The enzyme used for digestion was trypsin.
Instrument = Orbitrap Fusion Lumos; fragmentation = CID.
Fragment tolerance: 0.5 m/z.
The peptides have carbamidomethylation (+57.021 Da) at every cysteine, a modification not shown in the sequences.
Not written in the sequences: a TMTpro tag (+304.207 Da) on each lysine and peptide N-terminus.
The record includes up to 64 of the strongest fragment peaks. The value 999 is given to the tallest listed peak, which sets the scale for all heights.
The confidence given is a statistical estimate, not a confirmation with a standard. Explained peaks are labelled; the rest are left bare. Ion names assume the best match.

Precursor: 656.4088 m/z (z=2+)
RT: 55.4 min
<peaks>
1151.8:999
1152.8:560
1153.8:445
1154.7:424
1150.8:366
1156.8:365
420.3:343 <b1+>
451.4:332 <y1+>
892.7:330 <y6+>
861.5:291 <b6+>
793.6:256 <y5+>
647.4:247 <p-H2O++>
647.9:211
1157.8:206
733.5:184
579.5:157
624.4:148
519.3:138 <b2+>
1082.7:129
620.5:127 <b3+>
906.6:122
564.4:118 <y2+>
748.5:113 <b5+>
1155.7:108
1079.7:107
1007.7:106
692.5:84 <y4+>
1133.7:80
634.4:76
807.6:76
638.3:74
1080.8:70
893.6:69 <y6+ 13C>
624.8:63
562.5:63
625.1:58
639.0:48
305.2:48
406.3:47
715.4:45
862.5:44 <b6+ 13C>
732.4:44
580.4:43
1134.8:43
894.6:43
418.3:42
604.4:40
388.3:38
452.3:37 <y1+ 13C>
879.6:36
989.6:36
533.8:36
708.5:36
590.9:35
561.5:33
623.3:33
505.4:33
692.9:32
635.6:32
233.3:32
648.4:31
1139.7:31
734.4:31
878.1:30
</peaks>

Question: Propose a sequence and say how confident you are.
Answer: DVTGALK, probability 98%

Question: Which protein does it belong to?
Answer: Olfactory receptor 2T1 (OR2T1, O43869), residues 346 to 352.

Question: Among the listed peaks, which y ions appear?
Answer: y1, y2, y4, y5 and y6.

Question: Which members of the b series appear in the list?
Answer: b1, b2, b3, b5 and b6.

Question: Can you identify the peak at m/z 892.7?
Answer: Assignment for m/z 892.7: y6+, i.e. the last 6 residues (VTGALK), charge 1+.